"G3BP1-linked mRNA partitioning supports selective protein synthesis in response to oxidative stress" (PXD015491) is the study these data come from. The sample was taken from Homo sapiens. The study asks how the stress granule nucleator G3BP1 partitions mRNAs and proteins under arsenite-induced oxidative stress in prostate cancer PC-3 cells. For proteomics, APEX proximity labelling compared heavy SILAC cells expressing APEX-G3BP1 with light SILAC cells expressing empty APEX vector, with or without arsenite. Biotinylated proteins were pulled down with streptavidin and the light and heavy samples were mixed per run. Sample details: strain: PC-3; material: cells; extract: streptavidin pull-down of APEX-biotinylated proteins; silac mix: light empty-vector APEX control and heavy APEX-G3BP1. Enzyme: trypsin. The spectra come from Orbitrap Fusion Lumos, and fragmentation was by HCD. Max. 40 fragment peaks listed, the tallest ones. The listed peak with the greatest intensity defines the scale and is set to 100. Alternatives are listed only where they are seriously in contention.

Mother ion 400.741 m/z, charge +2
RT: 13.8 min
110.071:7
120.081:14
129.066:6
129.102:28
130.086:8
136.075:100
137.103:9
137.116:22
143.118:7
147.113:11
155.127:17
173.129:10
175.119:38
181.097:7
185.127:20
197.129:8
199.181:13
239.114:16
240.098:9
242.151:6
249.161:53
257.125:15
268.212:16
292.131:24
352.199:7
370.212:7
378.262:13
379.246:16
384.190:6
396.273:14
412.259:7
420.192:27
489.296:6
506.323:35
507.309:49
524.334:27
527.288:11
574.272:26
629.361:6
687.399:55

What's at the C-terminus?
Lysine (K).

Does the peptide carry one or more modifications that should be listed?
Yes (a heavy SILAC label on K7).

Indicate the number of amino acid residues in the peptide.
Length: 7 residues.

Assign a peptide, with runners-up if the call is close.
1) LYGAQIK[Label:13C(6)15N(2)] 0.99

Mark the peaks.
int(GA) (129.066), imm(Y) (136.075), y1-18 (137.116), y1 (155.127), int(QI) (242.151), a2 (249.161), int(GAQ) (257.125), y2 (268.212), int(YGA) (292.131), int(GAQI) (370.212), y3-18 (378.262), y3-17 (379.246), y3 (396.273), int(YGAQ) (420.192), y5-17 (507.309), y5 (524.334), y6 (687.399)

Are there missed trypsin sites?
No, none.

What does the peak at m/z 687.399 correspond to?
The m/z 687.399 peak is y6, meaning the last 6 residues (YGAQIK), charge 1+.

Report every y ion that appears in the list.
y1, y2, y3, y5 and y6.

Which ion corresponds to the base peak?
The peak at m/z 136.075 is assigned to imm(Y), which represents the immonium ion of tyrosine.